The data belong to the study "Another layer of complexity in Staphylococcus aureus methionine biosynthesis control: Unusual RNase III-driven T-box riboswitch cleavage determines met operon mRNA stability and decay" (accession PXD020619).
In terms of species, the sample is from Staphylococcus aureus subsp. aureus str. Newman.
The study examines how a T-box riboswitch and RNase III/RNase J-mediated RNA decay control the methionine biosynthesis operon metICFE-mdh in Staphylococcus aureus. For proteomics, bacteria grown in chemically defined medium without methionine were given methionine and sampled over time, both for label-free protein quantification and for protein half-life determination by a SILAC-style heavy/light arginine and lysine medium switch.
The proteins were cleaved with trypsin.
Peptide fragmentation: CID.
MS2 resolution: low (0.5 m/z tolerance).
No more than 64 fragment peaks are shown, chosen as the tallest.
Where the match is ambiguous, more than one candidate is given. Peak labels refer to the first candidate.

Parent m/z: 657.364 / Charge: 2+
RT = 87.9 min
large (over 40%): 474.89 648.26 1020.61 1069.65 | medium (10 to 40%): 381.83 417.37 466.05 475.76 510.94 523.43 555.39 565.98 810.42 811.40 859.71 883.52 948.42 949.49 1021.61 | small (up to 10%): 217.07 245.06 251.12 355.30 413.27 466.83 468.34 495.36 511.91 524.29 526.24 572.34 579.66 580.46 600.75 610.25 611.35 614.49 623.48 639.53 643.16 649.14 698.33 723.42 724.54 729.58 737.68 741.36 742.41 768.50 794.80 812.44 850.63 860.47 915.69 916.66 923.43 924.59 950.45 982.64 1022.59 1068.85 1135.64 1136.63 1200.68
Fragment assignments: y3 +LSK(+8.01) (355.30) | y4 +I (468.34) | y5 +S (555.39) | y7 +NV (768.50) | y8 +D (883.52) | y9 +V (982.64) | y10 +S (1069.65) | y11 +M (1200.68) | b2 +IM (245.06) | b4-H2O (413.27) | b7-H2O (741.36) | b7-NH3 (742.41) | a2 (217.07) | parent-H2O(2+) (648.26)
Best candidate: IMSVDNVSILSK(+8.01), very high
Mods: a heavy SILAC label on K12
Calculated mass: 1312.7152 Da
Explained intensity: 24%
Backbone bonds with an ion: 8 of 11
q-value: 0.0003
Measured neutral mass: 1312.713 Da
Stretches of unproven order: N6-V7, L10-K12